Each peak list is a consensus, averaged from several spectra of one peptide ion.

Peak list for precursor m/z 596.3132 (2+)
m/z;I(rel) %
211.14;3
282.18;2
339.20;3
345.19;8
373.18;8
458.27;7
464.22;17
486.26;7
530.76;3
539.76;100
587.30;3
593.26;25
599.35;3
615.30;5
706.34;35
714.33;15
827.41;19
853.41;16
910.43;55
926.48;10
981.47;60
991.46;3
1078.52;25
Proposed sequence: IPAGFLEGMTR - 99%
PTMs: none | Chemical formula: C53H86N14O15S | Calculated mass: 1190.6118 Da | Share of listed intensity explained: 87% | Stretches of unproven order: G8-R11
Interpreted peaks: 539.76: y10++ | 981.47: y9 | 910.43: y8 | 706.34: y6 | 593.26: y5 | 1078.52: y10 | 464.22: y4 | 853.41: y7 | 373.18: int. PAGF | 486.26: b5 | 458.27: a5 | 615.30: int. PAGFLE | 339.20: b4 | 211.14: b2 | 587.30: p-H2O++ | 530.76: y10-H2O++ | 599.35: b6 | 282.18: b3

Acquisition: The sample material stems from Zea mays. The experiment used CID for fragmentation.